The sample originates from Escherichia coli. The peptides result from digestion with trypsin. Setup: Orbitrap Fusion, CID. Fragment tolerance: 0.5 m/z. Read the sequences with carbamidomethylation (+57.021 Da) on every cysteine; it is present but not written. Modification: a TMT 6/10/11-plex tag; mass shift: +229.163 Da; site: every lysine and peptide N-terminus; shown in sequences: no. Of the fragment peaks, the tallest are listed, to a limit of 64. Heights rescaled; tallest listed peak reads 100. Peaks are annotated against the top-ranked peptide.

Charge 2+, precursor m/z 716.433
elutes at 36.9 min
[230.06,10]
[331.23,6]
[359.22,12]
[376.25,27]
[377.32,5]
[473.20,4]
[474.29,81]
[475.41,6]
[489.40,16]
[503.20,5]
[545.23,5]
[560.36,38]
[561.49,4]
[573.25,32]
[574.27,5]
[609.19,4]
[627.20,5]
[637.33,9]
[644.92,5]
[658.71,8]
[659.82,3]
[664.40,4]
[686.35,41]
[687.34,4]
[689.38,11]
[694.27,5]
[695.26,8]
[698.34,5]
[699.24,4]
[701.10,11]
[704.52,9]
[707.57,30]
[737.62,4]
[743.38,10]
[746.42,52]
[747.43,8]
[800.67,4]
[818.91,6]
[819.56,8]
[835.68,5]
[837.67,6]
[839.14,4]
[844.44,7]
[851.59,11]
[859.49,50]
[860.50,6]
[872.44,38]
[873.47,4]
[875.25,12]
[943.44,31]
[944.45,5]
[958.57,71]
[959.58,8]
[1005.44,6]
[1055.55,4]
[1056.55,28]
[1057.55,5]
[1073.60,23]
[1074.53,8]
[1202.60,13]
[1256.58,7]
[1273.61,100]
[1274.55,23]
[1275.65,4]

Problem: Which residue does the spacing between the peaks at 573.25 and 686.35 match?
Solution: The residue mass of leucine or isoleucine (L/I) is 113.08, which matches the gap of 113.10.

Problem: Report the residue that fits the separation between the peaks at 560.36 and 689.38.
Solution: The peaks are 129.02 apart, matching glutamate (E) with residue mass 129.04.

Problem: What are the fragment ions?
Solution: 376.25 is y1, 489.40 is y2, 560.36 is y3, 689.38 is y4, 746.42 is y5, 859.49 is y6, 958.57 is y7, 1073.60 is y8, 359.22 is b1, 474.29 is b2, 573.25 is b3, 686.35 is b4, 743.38 is b5, 872.44 is b6, 943.44 is b7, 1056.55 is b8, 1055.55 is y8-18, 331.23 is a1, 545.23 is a3, 844.44 is a6, 707.57 is parent-18^2, 377.32 is y1 isotope, 475.41 is b2 isotope, 561.49 is y3 isotope, 574.27 is b3 isotope, 687.34 is b4 isotope, 747.43 is y5 isotope, 860.50 is y6 isotope, 873.47 is b6 isotope, 944.45 is b7 isotope, 959.58 is y7 isotope, 1057.55 is b8 isotope, 1074.53 is y8 isotope

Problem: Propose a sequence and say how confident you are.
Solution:
  EDVLGEALK 99%

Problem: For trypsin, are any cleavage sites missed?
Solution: None were missed.

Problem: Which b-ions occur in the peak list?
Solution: b1, b2, b3, b4, b5, b6, b7 and b8.

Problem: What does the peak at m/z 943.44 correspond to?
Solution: The identity of the m/z 943.44 peak is b7: the first 7 residues (EDVLGEA), charge 1+.

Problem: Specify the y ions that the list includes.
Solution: y1, y2, y3, y4, y5, y6, y7 and y8.